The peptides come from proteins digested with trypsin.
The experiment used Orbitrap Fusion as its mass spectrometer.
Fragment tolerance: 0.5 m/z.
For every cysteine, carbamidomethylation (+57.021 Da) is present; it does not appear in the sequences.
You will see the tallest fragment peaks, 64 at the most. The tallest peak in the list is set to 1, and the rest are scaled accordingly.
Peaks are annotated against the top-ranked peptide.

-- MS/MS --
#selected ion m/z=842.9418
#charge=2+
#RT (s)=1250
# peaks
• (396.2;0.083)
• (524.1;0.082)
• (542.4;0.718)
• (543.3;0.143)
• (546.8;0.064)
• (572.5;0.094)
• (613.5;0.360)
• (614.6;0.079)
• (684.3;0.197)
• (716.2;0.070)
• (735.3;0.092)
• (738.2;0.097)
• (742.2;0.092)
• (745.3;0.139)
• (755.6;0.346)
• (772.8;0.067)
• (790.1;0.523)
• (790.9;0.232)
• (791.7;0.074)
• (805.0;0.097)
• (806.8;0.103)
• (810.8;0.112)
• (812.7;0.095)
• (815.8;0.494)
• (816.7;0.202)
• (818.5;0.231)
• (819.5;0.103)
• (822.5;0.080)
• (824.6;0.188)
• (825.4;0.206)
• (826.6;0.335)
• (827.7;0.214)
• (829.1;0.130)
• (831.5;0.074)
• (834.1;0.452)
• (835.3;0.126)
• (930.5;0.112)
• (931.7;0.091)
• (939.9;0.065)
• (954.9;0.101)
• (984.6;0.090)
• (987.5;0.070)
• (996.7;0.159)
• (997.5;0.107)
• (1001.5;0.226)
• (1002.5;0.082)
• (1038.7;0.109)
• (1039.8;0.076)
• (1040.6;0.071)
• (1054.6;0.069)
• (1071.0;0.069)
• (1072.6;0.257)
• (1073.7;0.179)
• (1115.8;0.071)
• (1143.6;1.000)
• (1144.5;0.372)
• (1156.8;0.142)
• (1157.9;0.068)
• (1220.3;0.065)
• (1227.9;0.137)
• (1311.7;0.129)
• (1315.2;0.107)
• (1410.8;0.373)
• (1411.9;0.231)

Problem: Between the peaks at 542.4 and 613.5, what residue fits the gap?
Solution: Delta = 71.1; match: alanine (A) (residue mass 71.0).

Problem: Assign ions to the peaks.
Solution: 542.4 y5, 613.5 y6 +A, 755.6 y8 +AA, 826.6 y9 +A, 996.7 y11 +GL, 1156.8 y12 +C, 1227.9 y13 +A, 930.5 b11, 1001.5 b12 +A, 1072.6 b13 +A, 1143.6 b14 +A, 572.5 b14²⁺, 1311.7 b16 +PA, 1410.8 b17 +V, 984.6 b12-NH3, 1054.6 b13-H2O, 831.5 a10, 1115.8 a14, 834.1 p-H2O²⁺, 543.3 y5 iso1, 827.7 y9 iso1, 997.5 y11 iso1, 1002.5 b12 iso1, 1073.7 b13 iso1, 1144.5 b14 iso1, 1157.9 y12 iso1, 1411.9 b17 iso1

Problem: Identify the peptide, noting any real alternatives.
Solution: KGGGASACGLAAAAPAVQK
Estimated confidence: very high